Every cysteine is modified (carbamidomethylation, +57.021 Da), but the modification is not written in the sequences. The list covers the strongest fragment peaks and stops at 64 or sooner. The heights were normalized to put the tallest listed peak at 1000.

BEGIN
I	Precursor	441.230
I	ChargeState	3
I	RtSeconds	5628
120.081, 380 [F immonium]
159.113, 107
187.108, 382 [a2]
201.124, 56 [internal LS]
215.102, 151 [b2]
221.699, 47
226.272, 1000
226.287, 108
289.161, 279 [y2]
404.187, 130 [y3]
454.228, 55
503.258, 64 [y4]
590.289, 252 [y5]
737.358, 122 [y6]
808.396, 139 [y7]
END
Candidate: DVLSVAFSVDNR 99%
Modified residues: none
Molecular formula: C57H92N16O20
Share of listed intensity explained: 60%

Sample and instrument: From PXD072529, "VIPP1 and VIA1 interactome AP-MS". Species listed for the study: Synechocystis sp. PCC 6803 and Chlamydomonas reinhardtii. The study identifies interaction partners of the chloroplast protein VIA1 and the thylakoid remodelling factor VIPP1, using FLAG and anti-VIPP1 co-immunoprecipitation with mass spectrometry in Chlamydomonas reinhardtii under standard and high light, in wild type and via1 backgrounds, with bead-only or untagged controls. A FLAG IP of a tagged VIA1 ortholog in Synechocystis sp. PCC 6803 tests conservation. The sample: extract: co-immunoprecipitation eluate, in-gel trypsin digest. The protease here was trypsin. MS2 fragmentation method: HCD.